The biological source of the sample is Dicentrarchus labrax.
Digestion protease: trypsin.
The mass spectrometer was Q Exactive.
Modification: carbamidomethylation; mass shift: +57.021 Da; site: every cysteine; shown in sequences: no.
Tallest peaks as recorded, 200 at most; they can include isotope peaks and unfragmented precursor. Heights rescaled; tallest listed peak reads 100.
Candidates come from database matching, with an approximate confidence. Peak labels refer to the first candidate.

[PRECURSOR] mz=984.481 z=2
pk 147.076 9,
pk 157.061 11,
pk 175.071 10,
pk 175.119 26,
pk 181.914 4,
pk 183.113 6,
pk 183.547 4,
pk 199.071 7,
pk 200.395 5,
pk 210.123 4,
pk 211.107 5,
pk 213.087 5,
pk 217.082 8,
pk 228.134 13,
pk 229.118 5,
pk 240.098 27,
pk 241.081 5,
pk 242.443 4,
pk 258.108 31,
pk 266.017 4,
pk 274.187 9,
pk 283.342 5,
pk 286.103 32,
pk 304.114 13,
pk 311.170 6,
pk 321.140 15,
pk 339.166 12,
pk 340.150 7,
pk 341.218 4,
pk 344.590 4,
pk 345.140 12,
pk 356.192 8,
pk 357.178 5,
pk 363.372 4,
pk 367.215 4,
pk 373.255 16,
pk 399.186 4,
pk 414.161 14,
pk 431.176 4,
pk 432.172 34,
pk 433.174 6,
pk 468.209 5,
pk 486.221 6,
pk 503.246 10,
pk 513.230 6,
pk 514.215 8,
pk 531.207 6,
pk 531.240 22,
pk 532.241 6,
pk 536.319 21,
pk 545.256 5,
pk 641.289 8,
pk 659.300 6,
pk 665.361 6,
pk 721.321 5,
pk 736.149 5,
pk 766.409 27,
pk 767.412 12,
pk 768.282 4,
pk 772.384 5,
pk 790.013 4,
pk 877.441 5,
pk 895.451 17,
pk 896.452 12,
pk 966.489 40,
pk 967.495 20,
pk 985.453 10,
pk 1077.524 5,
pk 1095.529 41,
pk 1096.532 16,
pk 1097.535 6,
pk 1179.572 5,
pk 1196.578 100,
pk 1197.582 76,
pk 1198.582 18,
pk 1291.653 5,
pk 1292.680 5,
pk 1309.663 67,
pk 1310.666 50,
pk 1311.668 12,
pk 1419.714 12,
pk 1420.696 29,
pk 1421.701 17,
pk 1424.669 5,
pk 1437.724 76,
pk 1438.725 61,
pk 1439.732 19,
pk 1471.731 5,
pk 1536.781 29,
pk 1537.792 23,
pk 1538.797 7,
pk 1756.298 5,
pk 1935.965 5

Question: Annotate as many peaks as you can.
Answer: 175.119 is y1 +R, 274.187 is y2 +V, 373.255 is y3 +V, 536.319 is y4 +Y, 665.361 is y5 +E, 766.409 is y6 +T, 895.451 is y7 +E, 966.489 is y8 +A, 1095.529 is y9 +E, 1196.578 is y10 +T, 1309.663 is y11 +L, 1437.724 is y12 +Q, 1536.781 is y13 +V, 175.071 is b2 +SS, 304.114 is b3 +E, 432.172 is b4 +Q, 531.240 is b5 +V, 659.300 is b6 +Q, 772.384 is b7 +L, 877.441 is y7-18, 1077.524 is y9-18, 1291.653 is y11-18, 1419.714 is y12-18, 1420.696 is y12-17, 157.061 is b2-18, 286.103 is b3-18, 414.161 is b4-18, 513.230 is b5-18, 514.215 is b5-17, 641.289 is b6-18, 147.076 is a2, 503.246 is a5, 199.071 is int(SE-18), 217.082 is int(SE), 228.134 is int(QV), 240.098 is int(EQ-18), 258.108 is int(EQ), 339.166 is int(EQV-18), 341.218 is int(VQL), 345.140 is int(SEQ), 356.192 is int(QVQ), 357.178 is int(EQV), 431.176 is int(TEAE), 433.174 is b4+i, 532.241 is b5+i, 767.412 is y6+i, 896.452 is y7+i, 967.495 is y8+i, 1096.532 is y9+i, 1097.535 is y9+2i, 1197.582 is y10+i, 1198.582 is y10+2i, 1310.666 is y11+i, 1311.668 is y11+2i, 1421.701 is y12-17+i, 1438.725 is y12+i, 1439.732 is y12+2i, 1537.792 is y13+i, 1538.797 is y13+2i

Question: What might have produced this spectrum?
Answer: SSEQVQLTEAETEYVVR
Confidence in the match: 99%
Next best: none close

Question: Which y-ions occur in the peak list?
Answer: y1, y2, y3, y4, y5, y6, y7, y8, y9, y10, y11, y12 and y13.

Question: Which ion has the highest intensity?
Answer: The peak at m/z 1196.578 belongs to y10, i.e. the last 10 residues (TEAETEYVVR), charge 1+.

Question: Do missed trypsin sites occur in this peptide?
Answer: Missed cleavages: none.